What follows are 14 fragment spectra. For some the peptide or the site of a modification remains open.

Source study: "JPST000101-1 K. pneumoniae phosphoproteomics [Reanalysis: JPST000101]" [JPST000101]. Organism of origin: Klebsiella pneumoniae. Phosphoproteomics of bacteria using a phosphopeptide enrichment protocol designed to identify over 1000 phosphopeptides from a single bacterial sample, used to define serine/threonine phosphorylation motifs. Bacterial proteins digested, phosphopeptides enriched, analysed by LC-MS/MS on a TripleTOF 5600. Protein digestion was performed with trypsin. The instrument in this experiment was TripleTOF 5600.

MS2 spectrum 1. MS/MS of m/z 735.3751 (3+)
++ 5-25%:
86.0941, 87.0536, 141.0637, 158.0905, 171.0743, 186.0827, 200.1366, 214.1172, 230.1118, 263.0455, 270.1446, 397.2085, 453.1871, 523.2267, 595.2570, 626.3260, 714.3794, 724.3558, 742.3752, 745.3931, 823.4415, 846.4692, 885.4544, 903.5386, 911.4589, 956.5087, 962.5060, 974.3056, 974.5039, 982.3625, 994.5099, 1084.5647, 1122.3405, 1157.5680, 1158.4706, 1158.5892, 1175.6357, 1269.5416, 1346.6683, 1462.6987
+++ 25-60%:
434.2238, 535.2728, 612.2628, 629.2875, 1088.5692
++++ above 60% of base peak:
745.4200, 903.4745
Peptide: NADGSLAIVSTSNAGTPLTTDAK [0.90]
Molecular formula: C91H154N26O37; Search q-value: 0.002; Order taken from the database: N1-A7, V9-S12, P17-L18, T20-K23
Peaks accounted for:
mz,ion
86.0941,immonium L/I
87.0536,a1
158.0905,a2
230.1118,internal-AGT
434.2238,y4
535.2728,y5
612.2628,b7-17
629.2875,b7
714.3794,a8
724.3558,b8-18
742.3752,b8
745.4200,y7
823.4415,b9-18
846.4692,y8
885.4544,y9-18
903.4745,y9
911.4589,b10-17
956.5087,y10-18
974.5039,y10
1088.5692,y11
1157.5680,y12-18
1346.6683,y14-17

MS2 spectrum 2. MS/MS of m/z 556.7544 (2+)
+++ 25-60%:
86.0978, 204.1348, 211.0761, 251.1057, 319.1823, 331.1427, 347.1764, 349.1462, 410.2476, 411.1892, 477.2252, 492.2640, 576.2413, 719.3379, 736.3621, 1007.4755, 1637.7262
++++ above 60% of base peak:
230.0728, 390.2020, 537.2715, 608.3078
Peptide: DGGFQAFADK(+57.02) [0.65]; or DGGFQAFAD(+57.02)K [0.10]
Same sequence; the site is what is uncertain.
Peaks accounted for (first sequence):
mz,ion
204.1348,y1
230.0728,b3
390.2020,y3
537.2715,y4
576.2413,b6
608.3078,y5
719.3379,y6-17
736.3621,y6

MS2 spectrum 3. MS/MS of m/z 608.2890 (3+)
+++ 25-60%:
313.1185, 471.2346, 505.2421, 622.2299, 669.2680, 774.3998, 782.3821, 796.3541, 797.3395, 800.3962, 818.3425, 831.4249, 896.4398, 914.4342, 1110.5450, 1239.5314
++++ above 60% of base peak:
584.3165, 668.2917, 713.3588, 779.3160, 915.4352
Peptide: (+57.02)-RQEIESNLQYDAGDK [0.75]
Peaks accounted for:
mz,ion
471.2346,b3
584.3165,b4
668.2917,y6
713.3588,b5
779.3160,y7-17
782.3821,b6-18
796.3541,y7
800.3962,b6
896.4398,b7-18
914.4342,b7
1239.5314,y11

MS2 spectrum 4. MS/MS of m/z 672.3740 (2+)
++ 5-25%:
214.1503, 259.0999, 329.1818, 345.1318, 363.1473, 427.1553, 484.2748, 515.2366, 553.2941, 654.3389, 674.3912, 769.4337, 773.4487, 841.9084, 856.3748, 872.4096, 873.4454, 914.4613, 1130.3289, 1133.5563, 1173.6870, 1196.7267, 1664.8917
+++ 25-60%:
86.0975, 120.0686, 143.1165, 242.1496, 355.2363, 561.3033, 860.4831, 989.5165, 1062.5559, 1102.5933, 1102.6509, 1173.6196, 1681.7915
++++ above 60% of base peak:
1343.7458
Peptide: (+57.02)-IALESVLLGDKE [0.35]; or AGILESGTVDLLR [0.10]
More than one peptide fits the precursor and some of the fragments.
Peaks accounted for (first sequence):
mz,ion
86.0975,immonium L/I
143.1165,a1
242.1496,b2
329.1818,y6-17(2+)
355.2363,b3
484.2748,b4
553.2941,b5-18
773.4487,y7
860.4831,y8
989.5165,y9
1102.5933,y10
1173.6196,y11
1343.7458,prec

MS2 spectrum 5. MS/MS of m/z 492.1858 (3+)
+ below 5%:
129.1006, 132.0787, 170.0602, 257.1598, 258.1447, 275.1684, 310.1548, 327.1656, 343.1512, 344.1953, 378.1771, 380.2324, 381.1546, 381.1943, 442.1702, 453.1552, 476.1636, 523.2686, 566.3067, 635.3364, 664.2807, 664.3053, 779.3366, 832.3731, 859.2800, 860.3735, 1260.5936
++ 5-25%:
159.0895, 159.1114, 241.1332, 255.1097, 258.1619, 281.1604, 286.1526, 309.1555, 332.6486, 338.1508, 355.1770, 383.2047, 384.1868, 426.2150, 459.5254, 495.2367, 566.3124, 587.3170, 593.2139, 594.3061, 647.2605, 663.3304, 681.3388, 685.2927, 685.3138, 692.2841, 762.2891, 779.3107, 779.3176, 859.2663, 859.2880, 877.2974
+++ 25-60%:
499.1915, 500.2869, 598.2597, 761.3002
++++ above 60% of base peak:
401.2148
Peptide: WVS(+79.97)AS(+79.97)VSVGS(+79.97)QK [0.98]
Molecular formula: C54H90N15O27P3; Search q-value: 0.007; Order taken from the database: W1-V2, A4-V6, Q11-K12
Peaks accounted for:
mz,ion
129.1006,y1-18
159.0895,immonium W
257.1598,y2-18
258.1447,y2-17
258.1619,a2
275.1684,y2
286.1526,b2
343.1512,y6(2+)
344.1953,y3-98
355.1770,b3-98
401.2148,y4-98
426.2150,b4-98
442.1702,y3
453.1552,b3
459.5254,prec-98(3+)
499.1915,y4
500.2869,y5-98
587.3170,y6-98
593.2139,b5-98
598.2597,y5
685.2927,y6
692.2841,b6-98
779.3107,b7-98
859.2800,b7-18
877.2974,b7

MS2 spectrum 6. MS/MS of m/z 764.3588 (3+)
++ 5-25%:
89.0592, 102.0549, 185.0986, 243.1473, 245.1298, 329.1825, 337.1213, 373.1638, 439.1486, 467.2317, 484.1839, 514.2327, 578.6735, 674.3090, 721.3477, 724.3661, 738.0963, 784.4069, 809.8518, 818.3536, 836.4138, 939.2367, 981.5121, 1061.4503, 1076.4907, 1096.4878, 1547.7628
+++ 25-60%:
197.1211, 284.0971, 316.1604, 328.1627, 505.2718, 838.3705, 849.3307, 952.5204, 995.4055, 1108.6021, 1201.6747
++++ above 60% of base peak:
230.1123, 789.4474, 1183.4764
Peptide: not identified

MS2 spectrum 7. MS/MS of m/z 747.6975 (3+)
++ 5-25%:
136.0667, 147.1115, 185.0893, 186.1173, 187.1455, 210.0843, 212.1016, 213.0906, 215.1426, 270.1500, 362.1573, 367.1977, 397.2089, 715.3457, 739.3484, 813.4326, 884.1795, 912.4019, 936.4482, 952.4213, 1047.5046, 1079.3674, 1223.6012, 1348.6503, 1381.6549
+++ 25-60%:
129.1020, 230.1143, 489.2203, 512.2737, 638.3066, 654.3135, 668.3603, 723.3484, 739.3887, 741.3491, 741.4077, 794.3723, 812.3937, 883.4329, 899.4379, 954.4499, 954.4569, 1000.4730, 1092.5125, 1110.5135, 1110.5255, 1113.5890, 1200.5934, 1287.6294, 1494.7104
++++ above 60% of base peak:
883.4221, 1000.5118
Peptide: (+57.02)-VPDGLDSAAASSITC(+57.02)AGVTTYK [0.60]
Peaks accounted for:
mz,ion
129.1020,a1
147.1115,y1
212.1016,internal-SAA-18
230.1143,internal-SAA
512.2737,y4
654.3135,b6
668.3603,y6
715.3457,y14(2+)
739.3887,y7
741.3491,b7
794.3723,y16(2+)
812.3937,b8
883.4221,b9
899.4379,y8
936.4482,b10-18
954.4499,b10
1000.4730,y9
1110.5135,b12-18
1200.5934,y11
1223.6012,b13-18
1287.6294,y12

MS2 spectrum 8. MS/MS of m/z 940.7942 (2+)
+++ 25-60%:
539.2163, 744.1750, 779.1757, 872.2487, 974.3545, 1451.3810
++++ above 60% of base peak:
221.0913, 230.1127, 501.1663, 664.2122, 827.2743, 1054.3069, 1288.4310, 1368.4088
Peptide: YGEY(+79.97)AY(+79.97)YEY(+79.97)EYK [0.15]; or YGEY(+79.97)AY(+79.97)YEYEY(+79.97)K [0.15]; or YGEY(+79.97)AY(+79.97)Y(+79.97)EYEYK [0.15]
Same sequence; the site is what is uncertain.
Peaks accounted for (first sequence):
mz,ion
221.0913,b2
664.2122,b5
779.1757,internal-Y(+79.97)YEY(+79.97)
974.3545,y6
1288.4310,y8

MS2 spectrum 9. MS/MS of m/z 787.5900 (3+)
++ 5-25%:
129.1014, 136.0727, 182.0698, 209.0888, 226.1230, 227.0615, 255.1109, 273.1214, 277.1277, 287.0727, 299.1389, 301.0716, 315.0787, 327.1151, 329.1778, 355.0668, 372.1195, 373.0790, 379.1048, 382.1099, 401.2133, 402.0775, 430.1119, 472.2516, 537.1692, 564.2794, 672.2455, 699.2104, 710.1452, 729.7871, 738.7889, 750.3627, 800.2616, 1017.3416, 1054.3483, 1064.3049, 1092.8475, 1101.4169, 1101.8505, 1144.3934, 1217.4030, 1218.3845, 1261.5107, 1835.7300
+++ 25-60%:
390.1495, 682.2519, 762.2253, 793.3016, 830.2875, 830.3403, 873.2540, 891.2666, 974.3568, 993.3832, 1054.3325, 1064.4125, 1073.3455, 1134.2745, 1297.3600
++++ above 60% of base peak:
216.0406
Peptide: ASNKYGEY(+79.97)AY(+79.97)YEY(+79.97)EY(+79.97)K [0.75]; or ASNKY(+79.97)GEY(+79.97)AYYEY(+79.97)EY(+79.97)K [0.10]; or ASNKY(+79.97)GEYAY(+79.97)YEY(+79.97)EY(+79.97)K [0.10]
Same sequence; the site is what is uncertain.
Peaks accounted for (first sequence):
mz,ion
255.1109,b3-18
273.1214,b3
390.1495,y2
401.2133,b4
564.2794,b5
762.2253,y4
800.2616,b12(2+)
873.2540,y5-18
891.2666,y5
993.3832,b8
1054.3325,y6
1064.4125,b9
1092.8475,y14-18(2+)
1101.8505,y14(2+)
1297.3600,y7

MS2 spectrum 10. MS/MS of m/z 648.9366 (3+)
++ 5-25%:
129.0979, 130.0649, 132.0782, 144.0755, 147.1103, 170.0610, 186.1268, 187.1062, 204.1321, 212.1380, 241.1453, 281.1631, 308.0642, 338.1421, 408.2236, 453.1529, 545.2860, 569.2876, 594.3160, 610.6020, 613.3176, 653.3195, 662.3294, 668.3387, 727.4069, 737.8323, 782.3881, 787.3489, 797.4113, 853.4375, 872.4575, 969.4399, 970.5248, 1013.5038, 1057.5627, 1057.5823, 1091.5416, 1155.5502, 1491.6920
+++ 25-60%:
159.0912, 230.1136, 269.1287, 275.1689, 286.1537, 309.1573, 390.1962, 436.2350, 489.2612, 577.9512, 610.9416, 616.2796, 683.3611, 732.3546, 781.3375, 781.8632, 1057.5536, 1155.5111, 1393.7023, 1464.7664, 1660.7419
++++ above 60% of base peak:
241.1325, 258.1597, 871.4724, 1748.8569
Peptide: WVS(+79.97)AS(+79.97)VSVGS(+79.97)QKVDAGK [0.95]
Molecular formula: C74H124N21O34P3; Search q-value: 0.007; Order taken from the database: W1-V2, A4-V6, S7-V8, G9-K12
Peaks accounted for:
mz,ion
147.1103,y1
159.0912,immonium W
187.1062,y2-17
204.1321,y2
258.1597,a2
275.1689,y3
286.1537,b2
390.1962,y4
436.2350,y9-98(2+)
453.1529,b3
489.2612,y5
616.2796,prec-98(3+)
662.3294,y13-98(2+)
727.4069,y7-18
737.8323,y14-18(2+)
781.3375,y15-98(2+)
871.4724,y9-98
969.4399,y9
970.5248,y10-98
1057.5627,y11-98
1155.5502,y11
1660.7419,y16-98

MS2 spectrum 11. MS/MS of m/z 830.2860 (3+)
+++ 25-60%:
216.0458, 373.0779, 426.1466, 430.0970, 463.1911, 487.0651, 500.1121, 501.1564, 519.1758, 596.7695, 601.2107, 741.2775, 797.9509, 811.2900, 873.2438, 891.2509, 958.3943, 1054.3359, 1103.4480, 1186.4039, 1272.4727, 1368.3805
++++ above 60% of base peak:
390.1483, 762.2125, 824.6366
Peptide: KASNKY(+79.97)GEYAY(+79.97)YEY(+79.97)EY(+79.97)K [0.25]; or KASNKY(+79.97)GEYAYY(+79.97)EY(+79.97)EY(+79.97)K [0.20]; or KAS(+79.97)NKYGEYAY(+79.97)YEY(+79.97)EY(+79.97)K [0.10]; or KASNKY(+79.97)GEY(+79.97)AYYEY(+79.97)EY(+79.97)K [0.10]
Same sequence; the site is what is uncertain.
Peaks accounted for (first sequence):
mz,ion
390.1483,y2
430.0970,internal-Y(+79.97)GE
519.1758,y3
762.2125,y4
873.2438,y5-18
891.2509,y5
958.3943,b8
1054.3359,y6
1103.4480,b9-18
1368.3805,y8

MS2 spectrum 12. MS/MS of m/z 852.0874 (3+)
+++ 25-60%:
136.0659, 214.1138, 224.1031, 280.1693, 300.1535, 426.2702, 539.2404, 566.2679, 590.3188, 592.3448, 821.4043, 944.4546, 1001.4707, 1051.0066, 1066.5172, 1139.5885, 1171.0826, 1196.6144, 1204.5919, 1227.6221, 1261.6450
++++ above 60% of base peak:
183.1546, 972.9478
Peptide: (+57.02)-VGPISVGPSGGEFSSPSDLHDQLSK [0.25]; or VGPISVGPSGGEFSSPSDLH(+57.02)DQLSK [0.10]
Same sequence; the site is what is uncertain.
Peaks accounted for (first sequence):
mz,ion
590.3188,y5
592.3448,b6-18
944.4546,y18(2+)
972.9478,y19(2+)
1139.5885,y10
1171.0826,y23(2+)
1204.5919,b24(2+)

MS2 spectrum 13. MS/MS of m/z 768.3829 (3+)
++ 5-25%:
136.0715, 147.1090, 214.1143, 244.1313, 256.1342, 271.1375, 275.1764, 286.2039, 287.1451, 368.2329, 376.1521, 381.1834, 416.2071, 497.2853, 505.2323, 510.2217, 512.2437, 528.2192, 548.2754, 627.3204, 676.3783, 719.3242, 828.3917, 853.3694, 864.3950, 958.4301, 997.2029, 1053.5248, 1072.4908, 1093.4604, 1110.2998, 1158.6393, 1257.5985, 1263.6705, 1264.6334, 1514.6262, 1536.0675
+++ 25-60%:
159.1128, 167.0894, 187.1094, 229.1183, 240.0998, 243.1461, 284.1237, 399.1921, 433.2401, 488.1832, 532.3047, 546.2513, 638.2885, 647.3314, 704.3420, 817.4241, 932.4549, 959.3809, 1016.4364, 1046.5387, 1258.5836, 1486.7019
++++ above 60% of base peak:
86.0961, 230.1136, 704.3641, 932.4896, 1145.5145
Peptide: SVN(+0.98)DIKDDEQILDLGDVSAQK [0.80]; or SVNDIKDDEQ(+0.98)ILDLGDVSAQK [0.05]
Same sequence; the site is what is uncertain.
Peaks accounted for (first sequence):
mz,ion
86.0961,immonium L/I
159.1128,a2
187.1094,b2
275.1764,y2
284.1237,b3-18
416.2071,y4-17
433.2401,y4
512.2437,b5-18
532.3047,y5
647.3314,y6
704.3641,y7
932.4549,y9
1145.5145,b10
1158.6393,y11
1258.5836,b11
1486.7019,b13

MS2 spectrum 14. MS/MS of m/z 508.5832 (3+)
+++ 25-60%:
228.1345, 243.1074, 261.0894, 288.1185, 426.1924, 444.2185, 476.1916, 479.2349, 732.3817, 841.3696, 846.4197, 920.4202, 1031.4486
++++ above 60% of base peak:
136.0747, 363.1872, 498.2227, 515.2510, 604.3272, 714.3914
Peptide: (+57.02)-IGSEAYNQQLSEK [0.70]
Peaks accounted for:
mz,ion
136.0747,immonium Y
228.1345,b2
243.1074,internal-NQ
288.1185,internal-SEA
363.1872,y3
426.1924,b4-18
515.2510,b5
604.3272,y5
714.3914,y6-18
732.3817,y6
846.4197,y7
920.4202,b8
1031.4486,b9-17